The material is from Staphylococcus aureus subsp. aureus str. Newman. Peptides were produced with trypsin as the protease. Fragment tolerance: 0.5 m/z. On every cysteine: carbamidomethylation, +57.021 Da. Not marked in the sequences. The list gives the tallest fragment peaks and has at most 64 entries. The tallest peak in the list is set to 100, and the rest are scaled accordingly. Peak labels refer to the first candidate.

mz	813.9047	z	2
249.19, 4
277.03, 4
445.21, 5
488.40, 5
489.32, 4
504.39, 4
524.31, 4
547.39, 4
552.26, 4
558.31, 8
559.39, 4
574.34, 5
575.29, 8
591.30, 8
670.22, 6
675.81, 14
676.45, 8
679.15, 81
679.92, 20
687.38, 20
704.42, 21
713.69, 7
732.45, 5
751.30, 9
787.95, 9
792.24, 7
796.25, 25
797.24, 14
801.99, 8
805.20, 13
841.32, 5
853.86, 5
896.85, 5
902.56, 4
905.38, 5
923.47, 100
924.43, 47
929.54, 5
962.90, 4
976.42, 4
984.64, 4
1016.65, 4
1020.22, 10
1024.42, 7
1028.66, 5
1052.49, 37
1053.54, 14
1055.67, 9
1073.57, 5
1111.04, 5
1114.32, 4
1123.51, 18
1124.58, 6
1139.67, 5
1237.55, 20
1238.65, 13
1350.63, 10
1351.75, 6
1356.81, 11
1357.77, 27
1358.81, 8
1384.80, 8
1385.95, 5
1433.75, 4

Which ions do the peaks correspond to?
249.19 [a2], 277.03 [b2], 504.39 [b4], 524.31 [y4], 547.39 [a5], 558.31 [b5-NH3], 575.29 [b5], 675.81 [y12^2+], 676.45 [a6], 687.38 [b6-NH3], 704.42 [b6], 732.45 [y13^2+], 805.20 [precursor-H2O^2+], 905.38 [y8-H2O], 923.47 [y8], 924.43 [y8 M+1], 1052.49 [y9], 1053.54 [y9 M+1], 1123.51 [y10], 1124.58 [y10 M+1], 1237.55 [y11], 1238.65 [y11 M+1], 1350.63 [y12], 1351.75 [y12 M+1]

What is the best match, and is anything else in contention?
{"YILNAEPSNTFETK": "99%"}

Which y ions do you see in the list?
y4, y8, y9, y10, y11, y12 and y13.

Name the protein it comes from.
Uncharacterized protein (NWMN_0271, A0A0H3K9E4), residues 219 to 232.

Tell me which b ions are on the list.
b2, b4, b5 and b6.

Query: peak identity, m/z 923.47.
m/z 923.47 is assigned as y8, that is, the last 8 residues (PSNTFETK), charge 1+.